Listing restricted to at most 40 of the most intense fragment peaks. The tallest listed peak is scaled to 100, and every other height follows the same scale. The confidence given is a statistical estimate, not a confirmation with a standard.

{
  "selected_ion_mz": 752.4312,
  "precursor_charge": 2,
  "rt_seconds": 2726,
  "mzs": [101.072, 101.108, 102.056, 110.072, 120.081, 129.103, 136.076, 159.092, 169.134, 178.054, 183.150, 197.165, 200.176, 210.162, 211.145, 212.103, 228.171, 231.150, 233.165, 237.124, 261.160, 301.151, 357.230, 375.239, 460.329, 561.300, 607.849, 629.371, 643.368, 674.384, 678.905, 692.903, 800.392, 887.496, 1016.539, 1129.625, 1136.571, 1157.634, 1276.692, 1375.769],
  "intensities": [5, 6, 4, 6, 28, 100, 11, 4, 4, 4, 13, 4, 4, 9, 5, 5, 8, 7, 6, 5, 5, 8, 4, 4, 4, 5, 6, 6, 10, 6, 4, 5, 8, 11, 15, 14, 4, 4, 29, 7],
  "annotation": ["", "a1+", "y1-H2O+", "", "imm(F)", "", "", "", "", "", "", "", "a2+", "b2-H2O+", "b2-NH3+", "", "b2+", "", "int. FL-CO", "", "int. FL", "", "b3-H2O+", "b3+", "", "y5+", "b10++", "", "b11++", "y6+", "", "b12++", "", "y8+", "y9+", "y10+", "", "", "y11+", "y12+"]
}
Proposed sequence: KVFLENVIRDAVT - almost certain, 99%
Molecular formula: C68H114N18O20
Calculated monoisotopic mass: 1502.8457 Da
Observed mass: 1502.848 Da
Stretches of unproven order: N6-V7, R9-D10

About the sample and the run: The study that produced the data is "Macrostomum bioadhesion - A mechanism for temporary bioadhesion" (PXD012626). Sample source (organism): Macrostomum lignano. Sample details: strain: DV1; material: tail tissue; extract: deglycosylated. Peptides were generated by digestion with Lys-N. The instrument was Q Exactive, and the fragmentation method was HCD.